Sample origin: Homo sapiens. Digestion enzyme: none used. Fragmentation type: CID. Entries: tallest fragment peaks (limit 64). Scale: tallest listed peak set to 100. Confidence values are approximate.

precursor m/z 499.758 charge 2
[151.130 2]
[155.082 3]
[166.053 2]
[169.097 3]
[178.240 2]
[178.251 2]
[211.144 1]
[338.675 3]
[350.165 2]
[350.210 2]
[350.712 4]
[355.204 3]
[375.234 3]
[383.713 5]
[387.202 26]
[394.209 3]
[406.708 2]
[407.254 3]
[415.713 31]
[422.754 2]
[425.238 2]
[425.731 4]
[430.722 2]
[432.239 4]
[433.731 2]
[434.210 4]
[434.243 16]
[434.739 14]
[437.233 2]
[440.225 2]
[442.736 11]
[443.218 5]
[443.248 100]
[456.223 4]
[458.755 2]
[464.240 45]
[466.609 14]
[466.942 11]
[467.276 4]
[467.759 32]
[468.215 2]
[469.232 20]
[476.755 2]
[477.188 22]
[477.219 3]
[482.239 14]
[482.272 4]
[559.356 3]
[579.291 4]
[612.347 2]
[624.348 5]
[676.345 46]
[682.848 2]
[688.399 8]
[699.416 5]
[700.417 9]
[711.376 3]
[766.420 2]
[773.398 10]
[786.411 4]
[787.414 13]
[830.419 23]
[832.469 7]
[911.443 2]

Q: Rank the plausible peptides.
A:
- APGPPGRSM(ox)L	0.99

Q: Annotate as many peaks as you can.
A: 169.097 b2+; 338.675 y6++; 355.204 y7-CH4SO++; 383.713 y8-CH4SO++; 387.202 y7++; 406.708 y8-H2O++; 415.713 y8++; 432.239 y9-CH4SO++; 434.210 b9++; 464.240 y9++; 467.759 parent-CH4SO++; 579.291 y5+; 612.347 y6-CH4SO+; 676.345 y6+; 766.420 y8-CH4SO+; 773.398 y7+; 830.419 y8+
Likely also present: GPREALSRL (2+), giving 155.082 b2+; 375.234 y3+; 440.225 b4+; 559.356 y5+; 624.348 b6+; 688.399 y6+; 711.376 b7+